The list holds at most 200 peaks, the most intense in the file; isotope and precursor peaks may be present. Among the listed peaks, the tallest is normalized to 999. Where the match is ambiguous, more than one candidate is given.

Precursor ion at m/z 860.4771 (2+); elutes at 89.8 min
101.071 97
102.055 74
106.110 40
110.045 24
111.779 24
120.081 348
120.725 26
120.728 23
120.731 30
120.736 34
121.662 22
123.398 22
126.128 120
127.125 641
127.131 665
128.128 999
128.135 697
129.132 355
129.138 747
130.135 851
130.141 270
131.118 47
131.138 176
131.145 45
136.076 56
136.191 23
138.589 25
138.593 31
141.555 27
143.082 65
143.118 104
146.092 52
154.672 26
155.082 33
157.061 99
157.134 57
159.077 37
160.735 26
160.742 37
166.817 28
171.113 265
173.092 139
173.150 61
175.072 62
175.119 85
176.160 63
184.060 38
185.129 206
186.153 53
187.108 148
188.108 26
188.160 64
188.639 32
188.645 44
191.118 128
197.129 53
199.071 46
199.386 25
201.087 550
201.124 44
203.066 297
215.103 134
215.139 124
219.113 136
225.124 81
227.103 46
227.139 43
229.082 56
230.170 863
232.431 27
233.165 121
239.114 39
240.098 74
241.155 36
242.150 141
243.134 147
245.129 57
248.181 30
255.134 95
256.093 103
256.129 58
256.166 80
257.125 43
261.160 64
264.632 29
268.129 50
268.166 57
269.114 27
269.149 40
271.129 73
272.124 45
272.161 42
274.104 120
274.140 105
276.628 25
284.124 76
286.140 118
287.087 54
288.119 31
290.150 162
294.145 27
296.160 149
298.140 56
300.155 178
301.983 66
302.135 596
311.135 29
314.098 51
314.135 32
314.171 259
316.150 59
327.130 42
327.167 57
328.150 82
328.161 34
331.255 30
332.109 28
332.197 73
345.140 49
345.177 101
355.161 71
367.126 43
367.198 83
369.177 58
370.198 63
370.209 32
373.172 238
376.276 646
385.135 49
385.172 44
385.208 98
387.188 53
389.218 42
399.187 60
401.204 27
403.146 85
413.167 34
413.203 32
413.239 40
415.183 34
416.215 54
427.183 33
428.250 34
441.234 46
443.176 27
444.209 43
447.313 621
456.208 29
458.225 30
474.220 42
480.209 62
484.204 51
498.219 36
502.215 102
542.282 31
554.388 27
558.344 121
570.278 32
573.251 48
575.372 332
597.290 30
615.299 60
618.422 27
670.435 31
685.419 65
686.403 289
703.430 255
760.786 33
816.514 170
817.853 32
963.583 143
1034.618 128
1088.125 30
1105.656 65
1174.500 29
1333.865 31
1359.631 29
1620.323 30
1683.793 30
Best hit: SDVAELAAFLQQAK[+229.1629] 0.99
Mods: a TMT 6/10/11-plex tag on K14 | Monoisotopic mass: 1718.9406 Da | Precursor error: -0.5 ppm | Intensity explained: 64% | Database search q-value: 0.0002 | Taxon: Drosophila melanogaster | Stretches of unproven order: S1-D2
Marked peaks: 376.276 y1 | 447.313 y2 | 575.372 y3 | 703.430 y4 | 816.514 y5 | 963.583 y6 | 1034.618 y7 | 1105.656 y8 | 203.066 b2 | 302.135 b3 | 373.172 b4 | 502.215 b5 | 615.299 b6 | 558.344 y3-NH3 | 685.419 y4-H2O | 686.403 y4-NH3 | 284.124 b3-H2O | 355.161 b4-H2O | 484.204 b5-H2O | 597.290 b6-H2O | 175.072 a2 | 274.140 a3 | 345.177 a4 | 474.220 a5 | 256.166 int LAA | 286.140 int DVA | 290.150 int AAF | 296.160 int AEL-H2O | 300.155 int VAE | 314.171 int AEL | 328.161 int QQA | 332.197 int AFL | 370.209 int LQQ | 385.208 int AELA | 389.218 int FLQ | 413.239 int VAEL | 415.183 int DVAE | 101.071 imm Q | 102.055 imm E | 120.081 imm F | 230.170 tag ion | 126.128 reporter ion | 127.125 reporter ion | 127.131 reporter ion | 128.128 reporter ion | 128.135 reporter ion | 129.132 reporter ion | 129.138 reporter ion | 130.135 reporter ion | 130.141 reporter ion | 131.138 reporter ion | 131.145 reporter ion

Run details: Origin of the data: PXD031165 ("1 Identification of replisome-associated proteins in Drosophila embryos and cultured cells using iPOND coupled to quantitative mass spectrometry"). Species of origin: Drosophila melanogaster. Sample details: material: whole embryos; time: 3-5 h after egg laying (post-MZT); extract: iPOND streptavidin pull-down of EdU-labelled nascent chromatin; multiplexed conditions: EdU pulse and thymidine chase replicates. Peptides were generated by digestion with trypsin. The peptide ions were fragmented by HCD.